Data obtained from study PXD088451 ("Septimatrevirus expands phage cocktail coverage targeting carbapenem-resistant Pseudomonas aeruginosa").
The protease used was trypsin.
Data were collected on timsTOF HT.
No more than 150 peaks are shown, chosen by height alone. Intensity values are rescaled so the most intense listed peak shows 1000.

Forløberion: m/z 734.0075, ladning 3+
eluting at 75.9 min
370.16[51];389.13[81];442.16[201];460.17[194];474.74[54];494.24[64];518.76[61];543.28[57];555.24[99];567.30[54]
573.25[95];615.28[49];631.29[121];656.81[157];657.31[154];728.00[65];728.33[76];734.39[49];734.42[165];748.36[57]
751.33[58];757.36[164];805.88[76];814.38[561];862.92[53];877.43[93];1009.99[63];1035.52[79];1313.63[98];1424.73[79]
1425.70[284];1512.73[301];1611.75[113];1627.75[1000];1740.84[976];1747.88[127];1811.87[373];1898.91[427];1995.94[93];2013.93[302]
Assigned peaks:
y4	494.24
y5	631.29
y7	877.43
y8^2	474.74
y11^2	656.81
y12	1425.70
y13	1512.73
y14	1627.75
y14^2	814.38
y15	1740.84
y16	1811.87
y17	1898.91
y18	2013.93
b4	389.13
b5	460.17
b6	573.25
y5-CH4SO	567.30
y13-NH3^2	748.36
y14-NH3^2	805.88
y16-CH4SO	1747.88
y18-H2O	1995.94
b5-H2O	442.16
b6-H2O	555.24
prec-H2O^3	728.00
prec-NH3^3	728.33
y11^2 M+1	657.31
Assignment: DADSALDSINYSAFVHATM[+15.9949]R
Match probability: 99%
Formula: C93H142N26O34S | Share of listed intensity explained: 84% | Bond coverage: 12 of 19 | Source protein: 3'-phosphatase, 5'-polynucleotide kinase (A0A6M4B9T2) | Position in protein: 307-326 | Precursor neutral mass: 2199.001 Da | Order not shown by the fragments: D1-A2, N10-S12, F14-V15, A17-R20